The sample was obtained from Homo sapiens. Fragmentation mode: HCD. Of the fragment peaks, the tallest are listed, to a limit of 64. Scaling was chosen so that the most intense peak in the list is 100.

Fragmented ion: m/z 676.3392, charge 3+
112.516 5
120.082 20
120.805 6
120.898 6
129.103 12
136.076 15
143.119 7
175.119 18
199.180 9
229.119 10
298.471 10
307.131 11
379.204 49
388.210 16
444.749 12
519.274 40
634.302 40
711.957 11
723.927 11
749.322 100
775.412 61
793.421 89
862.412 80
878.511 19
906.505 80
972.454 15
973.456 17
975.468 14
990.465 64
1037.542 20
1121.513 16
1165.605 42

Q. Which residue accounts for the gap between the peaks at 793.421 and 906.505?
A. Here the gap is 113.084, a match for leucine or isoleucine (L/I) with its residue mass of 113.084.

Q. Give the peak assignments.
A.
| m/z | ion |
|---|---|
| 136.076 | imm(Y) |
| 175.119 | y1 |
| 229.119 | ID internal |
| 388.210 | b7-18^2 |
| 444.749 | b8-18^2 |
| 519.274 | y4 |
| 634.302 | y5 |
| 749.322 | y6 |
| 775.412 | b7-18 |
| 793.421 | b7 |
| 862.412 | y7 |
| 878.511 | a8 |
| 906.505 | b8 |
| 972.454 | y8-18 |
| 973.456 | y8-17 |
| 990.465 | y8 |
| 1037.542 | b9 |
| 1121.513 | y9 |
| 1165.605 | b10 |

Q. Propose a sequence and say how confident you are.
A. RLYTATSLMQIDDNVMR (prob. 0.99)